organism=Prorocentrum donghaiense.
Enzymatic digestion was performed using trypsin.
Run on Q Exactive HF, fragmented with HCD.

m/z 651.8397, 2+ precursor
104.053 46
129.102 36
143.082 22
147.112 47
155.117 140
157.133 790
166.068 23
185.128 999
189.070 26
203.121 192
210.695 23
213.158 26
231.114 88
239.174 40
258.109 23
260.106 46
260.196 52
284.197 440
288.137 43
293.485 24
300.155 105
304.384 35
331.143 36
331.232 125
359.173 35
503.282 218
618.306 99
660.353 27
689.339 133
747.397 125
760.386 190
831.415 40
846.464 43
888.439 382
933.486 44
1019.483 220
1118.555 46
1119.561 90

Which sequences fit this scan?
AIVMGAAADGN(+0.98)ALK, 98%

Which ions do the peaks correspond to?
| m/z | ion |
|---|---|
| 147.112 | y1 |
| 260.196 | y2 |
| 331.232 | y3 |
| 503.282 | y5 |
| 618.306 | y6 |
| 689.339 | y7 |
| 760.386 | y8 |
| 831.415 | y9 |
| 888.439 | y10 |
| 1019.483 | y11 |
| 1118.555 | y12 |
| 185.128 | b2 |
| 284.197 | b3 |
| 129.102 | y1-H2O |
| 157.133 | a2 |
| 143.082 | AA internal |
| 189.070 | MG internal |
| 203.121 | VM-CO internal |
| 213.158 | IV internal |
| 231.114 | VM internal |
| 258.109 | AAD internal |
| 260.106 | MGA internal |
| 288.137 | VMG internal |
| 300.155 | N(+0.98)AL internal |
| 331.143 | MGAA internal |
| 359.173 | VMGA internal |
| 104.053 | M immonium |